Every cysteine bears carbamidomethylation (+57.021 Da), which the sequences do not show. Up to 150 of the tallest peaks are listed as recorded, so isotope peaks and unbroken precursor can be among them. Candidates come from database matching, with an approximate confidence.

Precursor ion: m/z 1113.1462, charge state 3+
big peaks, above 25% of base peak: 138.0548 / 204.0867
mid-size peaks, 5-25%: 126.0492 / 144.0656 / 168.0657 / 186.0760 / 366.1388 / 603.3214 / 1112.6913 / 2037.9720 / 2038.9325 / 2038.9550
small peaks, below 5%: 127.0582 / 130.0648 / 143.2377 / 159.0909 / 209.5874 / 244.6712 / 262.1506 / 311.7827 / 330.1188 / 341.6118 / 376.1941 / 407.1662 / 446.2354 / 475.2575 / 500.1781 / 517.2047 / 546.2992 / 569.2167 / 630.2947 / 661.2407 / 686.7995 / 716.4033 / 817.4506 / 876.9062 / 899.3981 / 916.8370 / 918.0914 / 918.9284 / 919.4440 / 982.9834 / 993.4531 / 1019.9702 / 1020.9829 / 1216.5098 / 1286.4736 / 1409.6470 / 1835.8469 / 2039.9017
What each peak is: HexNAc fragment oxonium 138.0548 | HexNAc fragment oxonium 144.0656 | HexNAc-2H2O oxonium 168.0657 | HexNAc-H2O oxonium 186.0760 | HexNAc oxonium 204.0867 | HexHexNAc oxonium 366.1388 | y3 376.1941 | y4 475.2575 | y6 603.3214 | y7 716.4033 | y8 817.4506 | Y0 1835.8469 | Y1 2038.9325
Call: WTNDLGSN(HexNAc5Hex3)MTIGAVNSR
Match probability: 0.90
Alternative assignments: none
Theoretical neutral mass: 3336.4185 Da | Matched intensity: 78% | Bond coverage: 5 of 16 | Organism: Gallus gallus | Measured neutral mass: 3336.417 Da

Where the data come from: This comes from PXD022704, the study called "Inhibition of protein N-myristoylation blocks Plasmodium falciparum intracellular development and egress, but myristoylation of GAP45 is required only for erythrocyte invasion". organism=Plasmodium falciparum 3D7. Sample conditions: strain: 3D7; material: schizont-stage parasites (saponin-lysed infected erythrocytes); treatment: vehicle (DMSO); time: 11 hours labelling, 34 to 45 hours post-invasion; medium: RPMI 1640 with Albumax II; extract: YnMyr-labelled proteins, neutravidin enriched. Cleavage enzyme: trypsin. Analysis was carried out on Q Exactive.